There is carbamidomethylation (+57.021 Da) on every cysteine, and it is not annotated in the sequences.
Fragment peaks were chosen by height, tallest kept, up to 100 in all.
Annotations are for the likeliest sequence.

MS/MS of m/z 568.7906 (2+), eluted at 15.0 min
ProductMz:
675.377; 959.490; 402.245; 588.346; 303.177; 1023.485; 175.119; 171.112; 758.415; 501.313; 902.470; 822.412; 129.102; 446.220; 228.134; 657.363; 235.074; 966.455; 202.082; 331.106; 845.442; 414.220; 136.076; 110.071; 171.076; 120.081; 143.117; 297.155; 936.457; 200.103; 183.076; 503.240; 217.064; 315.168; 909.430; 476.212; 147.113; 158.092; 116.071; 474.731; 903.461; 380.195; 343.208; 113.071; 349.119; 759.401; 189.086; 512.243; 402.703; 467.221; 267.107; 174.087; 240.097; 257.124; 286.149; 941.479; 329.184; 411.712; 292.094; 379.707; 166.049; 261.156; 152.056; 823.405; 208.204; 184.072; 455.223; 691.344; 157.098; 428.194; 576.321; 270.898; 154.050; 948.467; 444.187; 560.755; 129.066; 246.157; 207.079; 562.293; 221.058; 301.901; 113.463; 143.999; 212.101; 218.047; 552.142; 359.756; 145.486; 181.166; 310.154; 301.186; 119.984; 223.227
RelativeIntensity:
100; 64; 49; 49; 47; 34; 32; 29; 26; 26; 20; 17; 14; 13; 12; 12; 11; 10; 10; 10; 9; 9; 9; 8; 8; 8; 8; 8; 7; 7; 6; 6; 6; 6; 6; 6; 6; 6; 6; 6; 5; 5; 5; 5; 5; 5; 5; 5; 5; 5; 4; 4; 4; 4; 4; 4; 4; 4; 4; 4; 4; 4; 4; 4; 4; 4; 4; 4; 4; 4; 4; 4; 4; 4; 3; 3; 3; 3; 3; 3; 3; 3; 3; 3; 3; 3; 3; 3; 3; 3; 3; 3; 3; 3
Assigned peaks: 175.12 [y1 +R], 246.16 [y2 +A], 303.18 [y3 +G], 402.25 [y4 +V], 501.31 [y5 +V], 588.35 [y6 +S], 675.38 [y7 +S], 822.41 [y8 +M[Oxidation]], 411.71 [y8²⁺], 455.22 [y9²⁺ +S], 1023.49 [y11 +GG], 512.24 [y11²⁺], 171.11 [b2 +IG], 228.13 [b3 +G], 315.17 [b4 +S], 158.09 [y1-NH3], 286.15 [y3-NH3], 657.36 [y7-H2O], 329.18 [y7-H2O²⁺], 758.42 [y8-CH4SO], 379.71 [y8-CH4SO²⁺], 402.70 [y8-H2O²⁺], 845.44 [y9-CH4SO], 446.22 [y9-H2O²⁺], 902.47 [y10-CH4SO], 474.73 [y10-H2O²⁺], 959.49 [y11-CH4SO], 503.24 [y11-H2O²⁺], 297.16 [b4-H2O], 444.19 [b5-H2O], 143.12 [a2], 129.07 [int GA], 129.10 [int VG-CO], 157.10 [int VG], 184.07 [int GGS-H2O], 202.08 [int GGS], 207.08 [int SM[Oxidation]-CO], 217.06 [int SM[Oxidation]-H2O], 235.07 [int SM[Oxidation]], 292.09 [int GSM[Oxidation]], 349.12 [int GGSM[Oxidation]]
First choice: IGGSM[Oxidation]SSVVGAR
Confidence: confident, 99%
Formula: C45H81N15O17S | Calculated monoisotopic mass: 1135.5656 Da | Precursor error: +1.0 ppm | Matched intensity: 73% | Backbone bonds with an ion: 11 of 11 | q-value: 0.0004 | Measured neutral mass: 1135.567 Da | Termini: one end was not made by the enzyme

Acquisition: The digest was prepared with trypsin. Instrument: Q Exactive, HCD.